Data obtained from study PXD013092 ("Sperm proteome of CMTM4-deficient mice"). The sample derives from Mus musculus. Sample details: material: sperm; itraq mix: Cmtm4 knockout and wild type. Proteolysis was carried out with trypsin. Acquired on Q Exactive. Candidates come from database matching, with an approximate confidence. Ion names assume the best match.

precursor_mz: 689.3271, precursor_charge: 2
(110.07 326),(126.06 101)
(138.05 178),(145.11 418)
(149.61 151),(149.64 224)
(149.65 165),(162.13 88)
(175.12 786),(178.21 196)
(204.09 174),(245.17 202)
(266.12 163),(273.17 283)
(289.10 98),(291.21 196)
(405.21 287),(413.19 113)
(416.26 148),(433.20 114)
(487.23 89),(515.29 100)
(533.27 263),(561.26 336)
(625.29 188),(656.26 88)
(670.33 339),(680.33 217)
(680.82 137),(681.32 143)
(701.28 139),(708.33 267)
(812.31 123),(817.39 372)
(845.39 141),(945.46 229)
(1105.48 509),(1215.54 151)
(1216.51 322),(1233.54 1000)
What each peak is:
175.12	y1+
405.21	y3+
533.27	y4+
670.33	y5+
817.39	y6+
945.46	y7+
1105.48	y8+
273.17	b1+
433.20	b2+
561.26	b3+
708.33	b4+
845.39	b5+
487.23	b6++
245.17	a1+
680.33	prec-H2O++
680.82	prec-NH3++
266.12	int(HQ)
289.10	int(C(cam)Q)
413.19	int(QFH)
110.07	Imm-H
145.11	whole tag
681.32	prec-NH3++ isotope
Candidate sequences: {"(itraq4)-QC(cam)QFHQTER": "secure, 99%"}
Modified residues: an iTRAQ 4-plex tag on the N-terminus and carbamidomethylation on C2
Chemical formula: C54[13C]3H88N19[15N]O18S
Calculated monoisotopic mass: 1376.6377 Da
Bonds covered: 7 of 8
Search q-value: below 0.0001